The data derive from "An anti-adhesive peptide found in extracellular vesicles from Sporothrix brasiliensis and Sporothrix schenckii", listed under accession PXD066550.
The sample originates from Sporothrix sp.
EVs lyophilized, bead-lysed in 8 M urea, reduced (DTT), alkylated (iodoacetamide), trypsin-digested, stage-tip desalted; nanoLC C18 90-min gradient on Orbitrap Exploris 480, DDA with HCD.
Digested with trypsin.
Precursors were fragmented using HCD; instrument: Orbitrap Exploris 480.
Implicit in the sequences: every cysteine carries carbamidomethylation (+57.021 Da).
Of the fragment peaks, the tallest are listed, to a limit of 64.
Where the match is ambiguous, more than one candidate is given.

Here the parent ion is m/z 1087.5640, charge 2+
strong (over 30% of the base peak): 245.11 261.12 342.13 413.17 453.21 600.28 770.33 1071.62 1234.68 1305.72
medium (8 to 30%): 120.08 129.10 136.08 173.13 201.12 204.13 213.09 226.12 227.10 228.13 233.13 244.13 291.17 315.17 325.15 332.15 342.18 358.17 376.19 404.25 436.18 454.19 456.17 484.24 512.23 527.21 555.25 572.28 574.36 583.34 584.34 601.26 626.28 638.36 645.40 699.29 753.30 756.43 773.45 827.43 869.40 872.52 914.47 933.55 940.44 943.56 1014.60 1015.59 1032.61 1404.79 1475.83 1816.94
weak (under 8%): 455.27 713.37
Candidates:
1. (+43.01)-SINPDEAVAYGAAVQAGILSGK | 0.85
2. other | 0.15
PTMs: carbamylation on the N-terminus
Chemical formula: C94H152N26O33
Precursor mass error: +5.5 ppm
Share of listed intensity explained: 50%
Observed mass: 2173.113 Da
Order not shown by the fragments: S1-I2, P4-E6, G17-I18, G21-K22
Assigned peaks: 129.10: y1-18, 136.08: Y immonium, 204.13: y2, 226.12: b2-18, 244.13: b2, 291.17: y3, 342.13: int PDE, 358.17: b3, 404.25: y4, 413.17: int PDEA, 512.23: int PDEAV, 574.36: y6, 645.40: y7, 699.29: b6, 753.30: b7-17, 756.43: y8-17, 770.33: b7, 773.45: y8, 869.40: b8, 872.52: y9, 940.44: b9, 943.56: y10, 1014.60: y11, 1071.62: y12, 1234.68: y13, 1305.72: y14, 1404.79: y15, 1475.83: y16, 1816.94: y19